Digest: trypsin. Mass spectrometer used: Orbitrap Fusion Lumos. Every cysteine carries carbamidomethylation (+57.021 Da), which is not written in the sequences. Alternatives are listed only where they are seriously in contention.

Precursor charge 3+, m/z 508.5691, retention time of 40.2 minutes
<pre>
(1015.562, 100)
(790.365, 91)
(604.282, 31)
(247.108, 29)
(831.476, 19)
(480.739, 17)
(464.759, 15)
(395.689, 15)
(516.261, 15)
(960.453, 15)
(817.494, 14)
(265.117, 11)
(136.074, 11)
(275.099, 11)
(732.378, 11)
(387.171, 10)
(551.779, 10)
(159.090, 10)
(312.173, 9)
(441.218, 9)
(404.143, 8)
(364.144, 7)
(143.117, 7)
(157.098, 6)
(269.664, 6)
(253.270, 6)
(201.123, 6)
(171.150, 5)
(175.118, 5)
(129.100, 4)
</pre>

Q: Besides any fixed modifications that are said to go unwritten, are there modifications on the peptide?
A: No modification to report.

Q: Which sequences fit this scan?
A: {"EYEAAGIWYEHR": 0.99}

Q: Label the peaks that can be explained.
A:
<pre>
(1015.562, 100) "unassigned"
(790.365, 91) "y5"
(604.282, 31) "y4"
(247.108, 29) "unassigned"
(831.476, 19) "unassigned"
(480.739, 17) "y7++"
(464.759, 15) "unassigned"
(395.689, 15) "y5++"
(516.261, 15) "y8++"
(960.453, 15) "y7"
(817.494, 14) "unassigned"
(265.117, 11) "a2"
(136.074, 11) "imm Y"
(275.099, 11) "b2-H2O"
(732.378, 11) "unassigned"
(387.171, 10) "y5-NH3++"
(551.779, 10) "y9++"
(159.090, 10) "imm W"
(312.173, 9) "y2"
(441.218, 9) "y3"
(404.143, 8) "b3-H2O"
(364.144, 7) "unassigned"
(143.117, 7) "unassigned"
(157.098, 6) "unassigned"
(269.664, 6) "unassigned"
(253.270, 6) "unassigned"
(201.123, 6) "unassigned"
(171.150, 5) "unassigned"
(175.118, 5) "y1"
(129.100, 4) "unassigned"
</pre>

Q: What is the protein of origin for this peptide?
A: Isocitrate dehydrogenase [NADP] (Idh, B7Z0E0), residues 299 to 310 (not unique: other genes encoding it, 1).

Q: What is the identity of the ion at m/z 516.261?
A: What appears at m/z 516.261 is y8++, namely the last 8 residues (AGIWYEHR), charge 2+.

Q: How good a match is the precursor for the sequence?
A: We calculate m/z 508.5686, so the error is +0.9 ppm.

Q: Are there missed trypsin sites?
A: Missed sites: 0.